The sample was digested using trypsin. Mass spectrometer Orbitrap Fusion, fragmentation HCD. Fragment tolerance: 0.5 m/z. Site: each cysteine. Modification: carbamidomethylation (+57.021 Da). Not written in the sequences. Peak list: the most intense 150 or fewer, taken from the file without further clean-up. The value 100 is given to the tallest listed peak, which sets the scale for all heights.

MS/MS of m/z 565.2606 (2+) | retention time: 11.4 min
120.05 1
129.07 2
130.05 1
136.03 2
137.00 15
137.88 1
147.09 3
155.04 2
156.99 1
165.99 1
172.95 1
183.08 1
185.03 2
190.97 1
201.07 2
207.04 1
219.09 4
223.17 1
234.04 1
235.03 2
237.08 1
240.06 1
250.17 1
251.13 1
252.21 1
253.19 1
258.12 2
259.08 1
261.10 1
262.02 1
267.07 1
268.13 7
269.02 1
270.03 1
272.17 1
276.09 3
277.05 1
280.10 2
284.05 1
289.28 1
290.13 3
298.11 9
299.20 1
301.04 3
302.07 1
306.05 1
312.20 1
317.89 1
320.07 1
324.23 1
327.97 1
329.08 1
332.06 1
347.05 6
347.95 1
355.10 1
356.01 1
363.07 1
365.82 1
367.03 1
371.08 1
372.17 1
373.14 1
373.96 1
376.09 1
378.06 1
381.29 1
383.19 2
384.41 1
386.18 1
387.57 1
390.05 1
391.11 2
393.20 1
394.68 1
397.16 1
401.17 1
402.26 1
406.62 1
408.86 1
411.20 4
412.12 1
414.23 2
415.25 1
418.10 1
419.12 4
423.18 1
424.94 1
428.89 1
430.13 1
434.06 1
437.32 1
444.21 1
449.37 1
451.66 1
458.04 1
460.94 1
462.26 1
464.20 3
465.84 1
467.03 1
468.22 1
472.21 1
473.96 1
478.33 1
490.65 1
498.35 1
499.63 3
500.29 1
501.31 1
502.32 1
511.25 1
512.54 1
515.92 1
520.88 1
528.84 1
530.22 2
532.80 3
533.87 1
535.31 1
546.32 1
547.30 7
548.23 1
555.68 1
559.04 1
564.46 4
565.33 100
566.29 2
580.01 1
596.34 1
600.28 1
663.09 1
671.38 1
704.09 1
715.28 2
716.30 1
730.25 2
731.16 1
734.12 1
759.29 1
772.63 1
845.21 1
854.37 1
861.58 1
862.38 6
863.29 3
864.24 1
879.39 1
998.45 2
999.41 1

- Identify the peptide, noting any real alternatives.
  MK[+8.0142]FDNDSEK[+8.0142] (secure)

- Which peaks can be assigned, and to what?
  y1-H2O at 137.00, b2 at 268.13, y7 at 862.38, y7 isotope at 863.29, y8++ at 499.63, y1 at 155.04, y6 at 715.28, y8 at 998.45, b4 at 530.22, y3 at 371.08, imm(F) at 120.05, y6 isotope at 716.30, b2-H2O at 250.17, y5 at 600.28, y8 isotope at 999.41, y2 at 284.05, b3-H2O at 397.16, b6 at 759.29, y4-H2O at 468.22

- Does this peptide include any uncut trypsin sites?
  The peptide contains none.

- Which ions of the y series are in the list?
  y1, y2, y3, y5, y6, y7 and y8.

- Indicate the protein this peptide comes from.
  Phosphatidylinositol transfer protein SFH5 (SFH5, P47008), residues 1 to 9.